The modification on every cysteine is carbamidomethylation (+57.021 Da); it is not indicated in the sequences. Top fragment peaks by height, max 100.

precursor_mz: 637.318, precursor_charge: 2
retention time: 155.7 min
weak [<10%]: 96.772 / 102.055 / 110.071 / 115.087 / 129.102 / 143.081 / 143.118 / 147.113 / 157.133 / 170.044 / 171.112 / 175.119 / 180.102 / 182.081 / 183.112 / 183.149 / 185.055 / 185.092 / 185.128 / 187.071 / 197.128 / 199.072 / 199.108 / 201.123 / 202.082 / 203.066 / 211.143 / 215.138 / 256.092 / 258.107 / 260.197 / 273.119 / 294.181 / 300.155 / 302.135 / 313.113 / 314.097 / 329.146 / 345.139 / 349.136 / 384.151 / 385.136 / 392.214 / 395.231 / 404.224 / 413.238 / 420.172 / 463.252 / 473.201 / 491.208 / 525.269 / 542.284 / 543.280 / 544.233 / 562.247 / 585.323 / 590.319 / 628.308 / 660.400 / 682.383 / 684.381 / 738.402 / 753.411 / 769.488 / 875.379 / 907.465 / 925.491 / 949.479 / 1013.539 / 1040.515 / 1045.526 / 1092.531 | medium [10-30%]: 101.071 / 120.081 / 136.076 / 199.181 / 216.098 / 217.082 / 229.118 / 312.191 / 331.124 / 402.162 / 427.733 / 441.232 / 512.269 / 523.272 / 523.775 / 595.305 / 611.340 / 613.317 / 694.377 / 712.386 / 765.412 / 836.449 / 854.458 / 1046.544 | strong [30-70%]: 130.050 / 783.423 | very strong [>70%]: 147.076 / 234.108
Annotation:
ion	m/z
imm. Q	101.071
imm. E	102.055
int. AA-CO	115.087
y1-NH3	130.050
int. AA	143.081
y1	147.076
a2	171.112
int. PL-CO	183.149
int. DS-H2O	185.055
int. AD	187.071
int. LT-H2O	197.128
b2	199.108
int. DS	203.066
int. PL	211.143
int. LT	215.138
y2-H2O	216.098
y2-NH3	217.082
y2	234.108
int. AAD	258.107
b3-H2O	294.181
int. EAV	300.155
int. TEA	302.135
b3	312.191
int. AAAD	329.146
y3-H2O	331.124
int. AADS	345.139
y3	349.136
b4-H2O	395.231
y4-H2O	402.162
b4	413.238
y4	420.172
int. PLTE	441.232
y5-H2O	473.201
y5	491.208
int. PLTEA	512.269
b5	542.284
y6-H2O	544.233
y6	562.247
a6	585.323
b6-H2O	595.305
int. PLTEAV	611.340
b6	613.317
prec-H2O(2+)	628.308
b7-H2O	694.377
b7	712.386
b8-H2O	765.412
b8	783.423
b9-H2O	836.449
b9	854.458
b10	925.491
b11	1040.515
Assignment: TPLTEAVAAADSQ
Est. probability: 99%
Runners-up: none
Mods: none; Calculated mass: 1272.6198 Da; Intensity explained: 68%; Cleavages seen: 11 of 12; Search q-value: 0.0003; Measured neutral mass: 1272.621 Da; Termini: one end was not made by the enzyme; Order taken from the database: T1-P2

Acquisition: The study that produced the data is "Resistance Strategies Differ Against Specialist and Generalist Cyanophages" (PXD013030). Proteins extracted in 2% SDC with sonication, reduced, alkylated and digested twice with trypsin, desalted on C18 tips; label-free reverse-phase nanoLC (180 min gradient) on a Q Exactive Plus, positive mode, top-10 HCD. Recorded for this sample: organism: Synechococcus; treatment: cyanophage infection. The enzyme used for digestion was trypsin. Fragmentation method: HCD.